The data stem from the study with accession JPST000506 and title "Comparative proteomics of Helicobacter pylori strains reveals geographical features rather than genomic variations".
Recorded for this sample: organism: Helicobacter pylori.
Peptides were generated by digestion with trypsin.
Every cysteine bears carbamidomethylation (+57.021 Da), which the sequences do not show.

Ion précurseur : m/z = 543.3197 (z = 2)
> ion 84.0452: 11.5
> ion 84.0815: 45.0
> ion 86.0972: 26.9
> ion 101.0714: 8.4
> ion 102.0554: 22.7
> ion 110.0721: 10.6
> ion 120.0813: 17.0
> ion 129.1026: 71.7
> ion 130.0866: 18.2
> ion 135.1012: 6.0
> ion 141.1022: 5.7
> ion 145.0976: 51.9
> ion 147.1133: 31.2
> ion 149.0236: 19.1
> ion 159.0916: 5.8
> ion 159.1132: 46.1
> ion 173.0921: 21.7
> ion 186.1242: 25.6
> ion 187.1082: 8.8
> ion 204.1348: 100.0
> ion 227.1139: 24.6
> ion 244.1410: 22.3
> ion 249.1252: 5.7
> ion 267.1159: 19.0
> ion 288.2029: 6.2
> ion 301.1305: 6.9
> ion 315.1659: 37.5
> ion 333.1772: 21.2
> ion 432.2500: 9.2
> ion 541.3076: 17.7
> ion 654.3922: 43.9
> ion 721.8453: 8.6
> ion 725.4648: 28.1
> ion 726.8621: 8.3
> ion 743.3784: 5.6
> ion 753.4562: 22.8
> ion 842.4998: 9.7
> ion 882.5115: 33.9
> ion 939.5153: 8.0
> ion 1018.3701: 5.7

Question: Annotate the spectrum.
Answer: 147.11: y1; 204.13: y2; 333.18: y3; 432.25: y4; 842.50: y8; 244.14: b2; 541.31: b5; 654.39: b6; 753.46: b7; 882.51: b8; 939.52: b9; 129.10: y1-H2O; 130.09: y1-NH3; 186.12: y2-H2O; 187.11: y2-NH3; 315.17: y3-H2O; 227.11: b2-NH3; 725.46: a7; 84.05: E-H2O immonium; 84.08: K-NH3 immonium; 86.10: L/I immonium; 102.06: E immonium

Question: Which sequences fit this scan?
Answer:
1) SRPSIIVEGK (0.99)

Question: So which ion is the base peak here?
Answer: The peak at m/z 204.1348 comes from y2, that is, the last 2 residues (GK), charge 1+.

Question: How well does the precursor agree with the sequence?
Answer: The theoretical m/z is 543.3193, which gives an error of +0.7 ppm.

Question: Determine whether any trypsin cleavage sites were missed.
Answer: Count: 0.